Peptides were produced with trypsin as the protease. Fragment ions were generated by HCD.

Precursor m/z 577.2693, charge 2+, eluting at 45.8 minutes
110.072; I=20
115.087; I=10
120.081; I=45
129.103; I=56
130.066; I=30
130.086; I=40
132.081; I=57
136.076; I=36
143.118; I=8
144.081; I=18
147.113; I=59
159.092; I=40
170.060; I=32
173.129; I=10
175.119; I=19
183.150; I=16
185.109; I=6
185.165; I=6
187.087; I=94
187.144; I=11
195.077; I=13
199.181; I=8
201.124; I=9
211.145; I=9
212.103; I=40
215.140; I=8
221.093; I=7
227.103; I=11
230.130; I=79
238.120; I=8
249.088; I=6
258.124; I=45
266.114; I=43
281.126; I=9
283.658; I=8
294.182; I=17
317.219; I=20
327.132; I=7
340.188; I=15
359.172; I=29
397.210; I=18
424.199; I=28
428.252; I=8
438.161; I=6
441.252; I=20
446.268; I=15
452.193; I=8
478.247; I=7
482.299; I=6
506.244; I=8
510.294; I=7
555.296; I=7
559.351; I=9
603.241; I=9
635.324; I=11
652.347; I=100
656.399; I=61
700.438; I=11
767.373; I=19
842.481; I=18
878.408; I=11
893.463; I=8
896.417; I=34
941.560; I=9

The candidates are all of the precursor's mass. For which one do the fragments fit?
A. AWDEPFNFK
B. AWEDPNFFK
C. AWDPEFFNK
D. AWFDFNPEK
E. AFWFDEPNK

AWEDPNFFK, candidate B.

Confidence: almost certain, 99%
Annotation:
120.081,F immonium
129.103,y1-18
130.086,y1-17
147.113,y1
159.092,W immonium
230.130,a2
258.124,b2
294.182,y2
327.132,internal-DPN
359.172,a3
441.252,y3
506.244,internal-PNFF
555.296,y4
635.324,y5-17
652.347,y5
767.373,y6
878.408,y7-18
896.417,y7